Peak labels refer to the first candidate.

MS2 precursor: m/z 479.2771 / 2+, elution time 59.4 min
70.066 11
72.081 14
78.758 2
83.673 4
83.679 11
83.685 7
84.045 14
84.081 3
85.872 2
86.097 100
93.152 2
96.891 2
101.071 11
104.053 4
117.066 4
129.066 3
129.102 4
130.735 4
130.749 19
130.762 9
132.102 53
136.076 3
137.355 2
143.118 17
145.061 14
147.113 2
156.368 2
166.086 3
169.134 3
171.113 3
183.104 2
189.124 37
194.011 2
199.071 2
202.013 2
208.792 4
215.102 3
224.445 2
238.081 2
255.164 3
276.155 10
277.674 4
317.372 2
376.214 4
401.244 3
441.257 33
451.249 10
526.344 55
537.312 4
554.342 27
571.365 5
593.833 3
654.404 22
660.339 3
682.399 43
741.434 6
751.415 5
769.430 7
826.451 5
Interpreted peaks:
ion	m/z
imm L/I	86.097
a5	526.344
y1	132.102
b6	682.399
y2	189.124
b4	441.257
b5	554.342
a6	654.404
imm Q-NH3	84.045
SG internal	145.061
imm Q	101.071
y3	276.155
b7	769.430
a7	741.434
b8	826.451
b7-H2O	751.415
b5-NH3	537.312
SG-CO internal	117.066
b5++	277.674
b7-H2O++	376.214
y2-H2O	171.113
Best hit: GRLNIQSGL, 99%
Mods: none
Precursor mass error: -0.7 ppm
Backbone bonds with an ion: 5 of 8
From protein: Probable carboxypeptidase X1 (CPXM1, Q96SM3)
Residues: 145-153
Organism: Homo sapiens
Residues whose order the peaks leave open: G1-N4

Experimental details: Origin (species): Homo sapiens. Survey of the MHC class I immunopeptidome of primary high-grade serous ovarian cancer tumors to find tumor-specific antigens, including those from non-exonic and aberrantly expressed sequences. Each tumor was analysed separately, with some tumors injected twice; there are no treatment or control groups. Keep in mind that nobody digested this sample with a protease before measuring it. Run on Q Exactive HF.